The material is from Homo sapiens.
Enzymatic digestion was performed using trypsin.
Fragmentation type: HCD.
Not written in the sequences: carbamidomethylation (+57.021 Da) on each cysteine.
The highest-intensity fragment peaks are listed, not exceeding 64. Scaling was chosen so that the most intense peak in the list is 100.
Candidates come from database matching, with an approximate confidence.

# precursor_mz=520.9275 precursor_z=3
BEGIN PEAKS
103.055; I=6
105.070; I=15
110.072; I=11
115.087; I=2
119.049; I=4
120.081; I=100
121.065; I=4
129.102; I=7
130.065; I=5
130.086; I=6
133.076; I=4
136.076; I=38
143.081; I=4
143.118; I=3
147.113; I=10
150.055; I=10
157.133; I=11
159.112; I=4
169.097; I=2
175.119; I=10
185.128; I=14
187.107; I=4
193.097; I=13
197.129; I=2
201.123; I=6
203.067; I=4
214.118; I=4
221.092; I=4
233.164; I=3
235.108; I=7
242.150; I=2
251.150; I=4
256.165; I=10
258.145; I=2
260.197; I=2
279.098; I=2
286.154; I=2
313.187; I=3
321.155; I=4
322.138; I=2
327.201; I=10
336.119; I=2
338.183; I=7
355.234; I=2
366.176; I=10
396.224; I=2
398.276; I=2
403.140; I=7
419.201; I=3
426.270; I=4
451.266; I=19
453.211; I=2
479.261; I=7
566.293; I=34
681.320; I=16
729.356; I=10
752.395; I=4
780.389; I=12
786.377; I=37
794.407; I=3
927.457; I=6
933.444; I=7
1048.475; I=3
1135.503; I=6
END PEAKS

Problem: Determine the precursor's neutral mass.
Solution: Subtract 1.00728 from the m/z and multiply the result by 3: 1559.761 Da.

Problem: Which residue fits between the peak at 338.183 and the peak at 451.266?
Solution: Gap 113.083: leucine or isoleucine (L/I), residue mass 113.084.

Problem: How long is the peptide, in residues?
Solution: Residue count: 14.

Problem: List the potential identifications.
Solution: LAAAVSN[Deamidated]FGYDLYR, probability 0.99

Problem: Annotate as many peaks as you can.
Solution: F immonium at 120.081; Y immonium at 136.076; y6+ at 786.377; y4+ at 566.293; y3+ at 451.266; b2+ at 185.128; GY-CO internal at 193.097; a2+ at 157.133; y1+ at 175.119; b3+ at 256.165; y5+ at 729.356; b4+ at 327.201; y7+ at 933.444; y2+ at 338.183; y9+ at 1135.503; b5+ at 426.270; AAA internal at 214.118; SN[Deamidated] internal at 203.067; AA internal at 143.081; y2-NH3+ at 321.155; VS internal at 187.107; VS-CO internal at 159.112; GY internal at 221.092; AAAV internal at 313.187; y8+ at 1048.475; AA-CO internal at 115.087; AAV internal at 242.150; GYD internal at 336.119; AVS internal at 258.145; YD internal at 279.098; VS-H2O internal at 169.097; a5+ at 398.276

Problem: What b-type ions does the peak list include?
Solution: b2, b3, b4 and b5.

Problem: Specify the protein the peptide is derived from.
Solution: Pigment epithelium-derived factor (SERPINF1, P36955), residues 54 to 67.

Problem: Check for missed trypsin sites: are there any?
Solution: It has none.

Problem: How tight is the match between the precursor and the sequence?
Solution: Calculated m/z 520.9279 implies an error of -0.9 ppm.